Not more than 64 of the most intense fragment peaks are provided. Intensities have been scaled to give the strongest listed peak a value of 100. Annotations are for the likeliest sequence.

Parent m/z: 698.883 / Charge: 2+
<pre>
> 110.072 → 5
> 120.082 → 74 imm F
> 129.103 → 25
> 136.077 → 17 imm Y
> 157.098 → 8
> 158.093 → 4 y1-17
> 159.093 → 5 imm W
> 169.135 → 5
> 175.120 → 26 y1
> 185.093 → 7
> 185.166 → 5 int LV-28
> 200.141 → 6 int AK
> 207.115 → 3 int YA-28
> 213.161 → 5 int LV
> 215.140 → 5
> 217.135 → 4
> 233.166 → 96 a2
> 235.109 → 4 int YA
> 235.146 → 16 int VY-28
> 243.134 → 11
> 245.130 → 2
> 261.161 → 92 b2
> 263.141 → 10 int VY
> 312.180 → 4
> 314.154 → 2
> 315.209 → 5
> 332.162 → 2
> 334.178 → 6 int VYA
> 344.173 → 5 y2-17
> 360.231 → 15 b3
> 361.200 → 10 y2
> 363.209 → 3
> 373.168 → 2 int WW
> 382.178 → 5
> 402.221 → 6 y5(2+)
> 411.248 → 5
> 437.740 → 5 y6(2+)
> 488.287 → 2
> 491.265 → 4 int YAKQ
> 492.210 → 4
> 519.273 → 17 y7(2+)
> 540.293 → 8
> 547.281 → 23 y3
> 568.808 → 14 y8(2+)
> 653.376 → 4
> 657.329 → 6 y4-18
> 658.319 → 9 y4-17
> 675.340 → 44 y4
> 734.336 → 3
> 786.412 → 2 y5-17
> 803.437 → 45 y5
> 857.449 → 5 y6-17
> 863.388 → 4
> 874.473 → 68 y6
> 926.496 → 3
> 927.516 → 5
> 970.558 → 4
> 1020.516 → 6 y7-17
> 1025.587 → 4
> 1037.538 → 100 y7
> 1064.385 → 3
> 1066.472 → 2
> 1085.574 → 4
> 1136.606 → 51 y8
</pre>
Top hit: FLVYAKQWWR
Posterior probability: 0.99
Other possibilities: none
Modified residues: none; Calculated monoisotopic mass: 1395.7452 Da; Protein match: Centrosomal protein of 76 kDa (CEP76, Q8TAP6); Residues: 283-292; Order not fixed by the main ion series: F1-L2

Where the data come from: The sample under study is from Homo sapiens. Fragmentation: HCD.